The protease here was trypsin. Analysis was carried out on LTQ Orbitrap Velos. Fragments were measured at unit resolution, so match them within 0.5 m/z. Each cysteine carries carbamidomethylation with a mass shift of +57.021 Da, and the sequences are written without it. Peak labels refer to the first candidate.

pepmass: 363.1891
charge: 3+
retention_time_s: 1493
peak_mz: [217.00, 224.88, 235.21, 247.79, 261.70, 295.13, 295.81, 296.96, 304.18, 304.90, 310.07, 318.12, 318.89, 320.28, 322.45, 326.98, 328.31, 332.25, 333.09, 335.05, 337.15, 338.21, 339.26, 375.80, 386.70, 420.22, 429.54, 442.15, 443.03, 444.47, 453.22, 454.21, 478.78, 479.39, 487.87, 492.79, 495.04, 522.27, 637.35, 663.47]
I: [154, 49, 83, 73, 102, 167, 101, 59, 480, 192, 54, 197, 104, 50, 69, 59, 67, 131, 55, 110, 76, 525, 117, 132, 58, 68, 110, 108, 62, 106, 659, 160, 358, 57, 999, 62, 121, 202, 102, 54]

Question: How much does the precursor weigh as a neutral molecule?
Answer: 1086.545 Da; that is (m/z − 1.00728) times 3.

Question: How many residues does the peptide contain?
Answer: Peptide length = 9 residues.

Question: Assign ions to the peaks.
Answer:
b5(2+) 261.70
b6(2+) 318.12
y5(2+) 332.25
y2 or b3 338.21
y6(2+) or b7(2+) 375.80
y7(2+) 444.47
y3 453.22
y3 iso1 454.21
y8-H2O(2+) 478.78
y8(2+) 487.87
b5 522.27
y5 663.47

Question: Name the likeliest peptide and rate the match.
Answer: ISHSPLDYR [confident]

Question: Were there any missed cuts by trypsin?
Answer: Count: 0.

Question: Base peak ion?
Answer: The signal at m/z 487.87 is annotated y8(2+): the last 8 residues (SHSPLDYR), charge 2+.